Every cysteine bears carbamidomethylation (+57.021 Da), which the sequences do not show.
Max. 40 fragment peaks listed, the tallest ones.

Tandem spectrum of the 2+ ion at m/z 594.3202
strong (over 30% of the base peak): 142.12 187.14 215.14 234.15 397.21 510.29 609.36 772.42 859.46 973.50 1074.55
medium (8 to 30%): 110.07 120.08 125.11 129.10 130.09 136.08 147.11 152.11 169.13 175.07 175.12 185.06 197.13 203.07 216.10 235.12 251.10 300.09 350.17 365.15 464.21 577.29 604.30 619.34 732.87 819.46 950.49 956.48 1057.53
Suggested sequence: LTNSYVLYSK [0.99]
Mods: none; Theoretical neutral mass: 1186.6234 Da; Bond coverage: 9 of 9; Protein match: Carbohydrate sulfotransferase 15 (CHST15, Q7LFX5); Precursor neutral mass: 1186.626 Da
Assigned peaks: y1-H2O 129.10, y1-NH3 130.09, Imm-Y 136.08, y1 147.11, a2 187.14, b2-H2O 197.13, b2 215.14, int TN 216.10, y2 234.15, int SY 251.10, int SYV 350.17, int NSY 365.15, y3 397.21, int NSYV 464.21, y4 510.29, y5 609.36, y6 772.42, y7 859.46, y8 973.50, y9 1074.55

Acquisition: Species of origin: Homo sapiens. Ions fragmented via HCD.